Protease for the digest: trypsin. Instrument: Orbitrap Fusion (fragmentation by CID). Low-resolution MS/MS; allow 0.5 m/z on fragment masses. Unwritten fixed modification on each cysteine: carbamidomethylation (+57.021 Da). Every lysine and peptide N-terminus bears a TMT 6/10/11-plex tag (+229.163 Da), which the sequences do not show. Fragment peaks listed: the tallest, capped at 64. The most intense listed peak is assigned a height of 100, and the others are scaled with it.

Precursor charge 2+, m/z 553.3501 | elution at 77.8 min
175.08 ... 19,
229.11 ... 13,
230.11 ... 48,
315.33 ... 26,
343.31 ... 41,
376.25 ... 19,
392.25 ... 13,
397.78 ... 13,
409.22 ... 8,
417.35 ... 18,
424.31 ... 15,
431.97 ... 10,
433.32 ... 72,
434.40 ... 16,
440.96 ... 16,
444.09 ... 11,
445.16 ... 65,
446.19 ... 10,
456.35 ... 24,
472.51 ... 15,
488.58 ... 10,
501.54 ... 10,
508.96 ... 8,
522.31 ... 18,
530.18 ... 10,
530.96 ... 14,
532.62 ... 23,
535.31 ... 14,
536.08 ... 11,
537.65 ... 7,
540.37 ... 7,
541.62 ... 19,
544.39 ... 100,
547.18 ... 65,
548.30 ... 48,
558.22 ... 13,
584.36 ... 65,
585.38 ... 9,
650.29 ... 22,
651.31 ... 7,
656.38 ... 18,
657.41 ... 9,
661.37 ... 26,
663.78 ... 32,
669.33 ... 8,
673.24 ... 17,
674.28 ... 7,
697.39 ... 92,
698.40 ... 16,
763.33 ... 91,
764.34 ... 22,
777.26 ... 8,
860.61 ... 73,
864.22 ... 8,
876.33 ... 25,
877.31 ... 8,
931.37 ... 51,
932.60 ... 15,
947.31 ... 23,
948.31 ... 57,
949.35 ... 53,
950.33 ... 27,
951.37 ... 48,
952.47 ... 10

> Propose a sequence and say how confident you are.
LIQLYAR
Match confidence: 0.90
Alternative assignments: ILQLYAR (0.10)

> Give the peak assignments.
175.08 y1, 229.11 y2-17, 315.33 a1, 343.31 b1, 409.22 y3, 456.35 b2, 522.31 y4, 544.39 precursor-18^2, 584.36 b3, 585.38 b3 iso1, 650.29 y5, 651.31 y5 iso1, 697.39 b4, 698.40 b4 iso1, 763.33 y6, 764.34 y6 iso1, 860.61 b5, 931.37 b6

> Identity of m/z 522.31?
The ion y4 accounts for m/z 522.31: the last 4 residues (LYAR), charge 1+.

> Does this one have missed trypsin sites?
There are none.

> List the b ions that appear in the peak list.
b1, b2, b3, b4, b5 and b6.